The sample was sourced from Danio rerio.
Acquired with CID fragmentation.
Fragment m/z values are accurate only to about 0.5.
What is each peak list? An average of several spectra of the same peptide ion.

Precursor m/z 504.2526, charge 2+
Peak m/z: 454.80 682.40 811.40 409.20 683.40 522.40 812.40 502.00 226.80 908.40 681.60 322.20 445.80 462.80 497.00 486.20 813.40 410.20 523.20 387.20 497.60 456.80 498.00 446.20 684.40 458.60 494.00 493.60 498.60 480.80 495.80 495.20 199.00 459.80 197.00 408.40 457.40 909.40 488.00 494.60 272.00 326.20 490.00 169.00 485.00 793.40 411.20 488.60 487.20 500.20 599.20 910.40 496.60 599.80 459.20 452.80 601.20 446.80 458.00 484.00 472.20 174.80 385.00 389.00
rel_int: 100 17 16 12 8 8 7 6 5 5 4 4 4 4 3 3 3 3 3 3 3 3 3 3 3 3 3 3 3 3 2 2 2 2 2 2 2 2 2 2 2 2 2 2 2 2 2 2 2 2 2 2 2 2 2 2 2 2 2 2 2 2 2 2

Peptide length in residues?
Number of residues: 8.

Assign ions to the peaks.
y(2): 322.20
y(3): 409.20
y(4): 522.40
y(5): 682.40
y(6): 811.40
y(7): 908.40
y(7)++: 454.80
b(3): 326.20
b(4): 486.20
y(6)-H2O: 793.40
y(3) 13C: 410.20
y(5) 13C: 683.40
y(6) 13C: 812.40
y(7) 13C: 909.40

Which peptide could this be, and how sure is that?
1. VPEC[Carbamidomethyl]LSFR | 99%

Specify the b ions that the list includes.
b3 and b4.

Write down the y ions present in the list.
y2, y3, y4, y5, y6 and y7.